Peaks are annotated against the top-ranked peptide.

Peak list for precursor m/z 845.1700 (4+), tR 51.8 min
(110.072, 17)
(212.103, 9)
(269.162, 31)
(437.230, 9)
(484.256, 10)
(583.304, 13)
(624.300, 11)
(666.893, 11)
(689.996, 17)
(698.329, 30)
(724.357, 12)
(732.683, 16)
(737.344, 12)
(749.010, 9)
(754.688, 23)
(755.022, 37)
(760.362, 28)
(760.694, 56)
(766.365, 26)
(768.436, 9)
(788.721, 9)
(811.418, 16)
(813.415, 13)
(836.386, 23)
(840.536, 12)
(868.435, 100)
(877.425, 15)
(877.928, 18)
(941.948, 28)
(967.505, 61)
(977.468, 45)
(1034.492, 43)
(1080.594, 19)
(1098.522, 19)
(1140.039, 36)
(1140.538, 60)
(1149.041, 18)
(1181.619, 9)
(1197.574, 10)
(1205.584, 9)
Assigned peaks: 269.162 -> y2 +HL, 583.304 -> y4 +WQ, 698.329 -> y5 +D, 811.418 -> y6 +I, 868.435 -> y7 +G, 967.505 -> y8 +V, 484.256 -> y8^2+, 1080.594 -> y9 +L, 437.230 -> b3 +LWH, 624.300 -> b10^2+, 877.425 -> b15^2+, 941.948 -> b16^2+ +E, 977.468 -> b17^2+ +A, 1034.492 -> b18^2+ +N, 689.996 -> b18^3+, 1098.522 -> b19^2+ +Q, 732.683 -> b19^3+, 1149.041 -> b20^2+ +T, 766.365 -> b20^3+, 1205.584 -> b21^2+ +L, 1140.039 -> b20-18^2+, 1140.538 -> b20-17^2+, 110.072 -> immonium H, 877.928 -> b15^2+ isotope
Likeliest peptide: LWHQHSVTEEIGHAQEANQTLVGIDWQHL with an M+1 precursor
Posterior probability: 0.90
Calculated mass: 3375.6385 Da | Matched intensity: 70% | Organism: Homo sapiens | Precursor neutral mass: 3376.651 Da (M+1 peak) | Order not fixed by the main ion series: L1-H3, Q4-E10, I11-Q15, W26-Q27, H28-L29

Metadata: Derived from Homo sapiens. Fragmentation by HCD.